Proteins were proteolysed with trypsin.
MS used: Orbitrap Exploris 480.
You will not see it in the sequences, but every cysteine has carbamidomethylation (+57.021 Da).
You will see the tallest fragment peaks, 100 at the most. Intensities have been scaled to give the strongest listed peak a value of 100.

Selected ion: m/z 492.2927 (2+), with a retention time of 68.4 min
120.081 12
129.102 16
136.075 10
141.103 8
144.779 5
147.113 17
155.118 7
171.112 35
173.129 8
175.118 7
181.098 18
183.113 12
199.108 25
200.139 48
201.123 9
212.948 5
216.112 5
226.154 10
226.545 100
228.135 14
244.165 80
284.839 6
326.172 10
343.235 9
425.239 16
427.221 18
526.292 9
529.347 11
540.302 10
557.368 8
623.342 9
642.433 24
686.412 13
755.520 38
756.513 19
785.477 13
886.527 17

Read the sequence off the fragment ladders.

With m/z 492.2927 and charge 2+, the precursor has a neutral mass of 982.571 Da.

y ions in order from the C-terminus, measured from water plus a proton (19.018):
y1 147.113: +128.095 = K
y2 244.165: +97.052 = P
y3 343.235: +99.070 = V
y5 557.368: +214.133 = a gap (could be L/I + T, in either order)
y6 686.412: +129.044 = E
y7 785.477: +99.065 = V
y8 886.527: +101.050 = T
The whole peptide (MH+) lies 97.05 above the last y ion, matching P

The b ions, taken from the N-terminus, build up from a proton (1.007):
b2 199.108: +198.101 = a gap (could be P + T, in either order)
b4 427.221: +228.113 = a gap (could be D + L/I, or E + V, or M + P, in either order)
b5 540.302: +113.081 = L/I

Joining the ladders at b 540.302 and y 343.235: 101.05 = T

Matched to PTVEITVPK, 982.570 Da calc. Caveat: nothing in these steps tells L from I.

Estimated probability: 0.99
Ion assignments:
ion	m/z
y1	147.113
y2	244.165
y3	343.235
y5	557.368
y6	686.412
y7	785.477
y8	886.527
b2	199.108
b4	427.221
b5	540.302
y1-H2O	129.102
y2-H2O	226.154
b2-H2O	181.098
b6-H2O	623.342
a2	171.112
int(TV-CO)	173.129
int(TV-H2O)	183.113
int(TV)	201.123